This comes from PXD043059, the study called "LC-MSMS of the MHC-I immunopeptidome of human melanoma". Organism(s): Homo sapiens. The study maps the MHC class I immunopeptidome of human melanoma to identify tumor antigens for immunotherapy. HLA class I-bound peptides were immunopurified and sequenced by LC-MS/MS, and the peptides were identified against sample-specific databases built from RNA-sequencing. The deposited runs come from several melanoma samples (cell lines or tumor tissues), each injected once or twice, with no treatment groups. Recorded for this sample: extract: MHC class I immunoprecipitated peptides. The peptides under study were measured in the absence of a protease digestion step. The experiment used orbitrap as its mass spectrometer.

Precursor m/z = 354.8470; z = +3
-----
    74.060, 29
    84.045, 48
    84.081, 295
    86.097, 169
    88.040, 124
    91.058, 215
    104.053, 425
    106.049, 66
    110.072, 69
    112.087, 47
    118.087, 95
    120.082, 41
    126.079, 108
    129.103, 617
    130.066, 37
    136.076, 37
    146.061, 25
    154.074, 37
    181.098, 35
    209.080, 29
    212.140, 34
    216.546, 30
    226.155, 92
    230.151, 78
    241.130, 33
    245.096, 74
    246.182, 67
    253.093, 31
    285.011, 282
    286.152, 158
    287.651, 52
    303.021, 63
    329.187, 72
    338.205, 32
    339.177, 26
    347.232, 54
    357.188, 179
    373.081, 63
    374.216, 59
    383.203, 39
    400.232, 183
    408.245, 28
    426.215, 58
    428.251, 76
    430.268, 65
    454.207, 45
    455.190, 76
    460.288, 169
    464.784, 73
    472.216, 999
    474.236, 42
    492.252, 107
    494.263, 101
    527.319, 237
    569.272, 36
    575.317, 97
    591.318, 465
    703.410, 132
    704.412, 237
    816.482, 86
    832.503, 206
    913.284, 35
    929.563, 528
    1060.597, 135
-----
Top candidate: READPM[Oxidation]TKV
Estimated confidence: almost certain, 99%
Formula: C43H75N13O16S | Precursor mass error: +1.5 ppm | Share of listed intensity explained: 44% | Cleavages seen: 7 of 8 | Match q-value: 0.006 | From protein: Synaptobrevin homolog YKT6 (YKT6, O15498) | Organism: Homo sapiens | Neutral mass: 1061.519 Da | Order not fixed by the main ion series: R1-E2
Ion assignments:
-----
    74.060, 29 "immonium T"
    84.045, 48 "immonium E-H2O"
    84.081, 295 "immonium K-NH3"
    86.097, 169 "?"
    88.040, 124 "immonium D"
    91.058, 215 "?"
    104.053, 425 "immonium M"
    106.049, 66 "?"
    110.072, 69 "?"
    112.087, 47 "immonium R-NH3"
    118.087, 95 "y1"
    120.082, 41 "?"
    126.079, 108 "?"
    129.103, 617 "?"
    130.066, 37 "?"
    136.076, 37 "?"
    146.061, 25 "?"
    154.074, 37 "?"
    181.098, 35 "?"
    209.080, 29 "?"
    212.140, 34 "?"
    216.546, 30 "?"
    226.155, 92 "?"
    230.151, 78 "?"
    241.130, 33 "?"
    245.096, 74 "?"
    246.182, 67 "y2"
    253.093, 31 "?"
    285.011, 282 "?"
    286.152, 158 "b2"
    287.651, 52 "y5-NH3 2+"
    303.021, 63 "?"
    329.187, 72 "?"
    338.205, 32 "?"
    339.177, 26 "b3-H2O"
    347.232, 54 "y3"
    357.188, 179 "b3"
    373.081, 63 "?"
    374.216, 59 "?"
    383.203, 39 "?"
    400.232, 183 "?"
    408.245, 28 "?"
    426.215, 58 "?"
    428.251, 76 "?"
    430.268, 65 "y4-CH4SO"
    454.207, 45 "b4-H2O"
    455.190, 76 "b4-NH3"
    460.288, 169 "?"
    464.784, 73 "?"
    472.216, 999 "b4"
    474.236, 42 "PM[Oxidation]TK internal"
    492.252, 107 "?"
    494.263, 101 "y4"
    527.319, 237 "y5-CH4SO"
    569.272, 36 "b5"
    575.317, 97 "?"
    591.318, 465 "y5"
    703.410, 132 "?"
    704.412, 237 "?"
    816.482, 86 "?"
    832.503, 206 "?"
    913.284, 35 "?"
    929.563, 528 "?"
    1060.597, 135 "?"
-----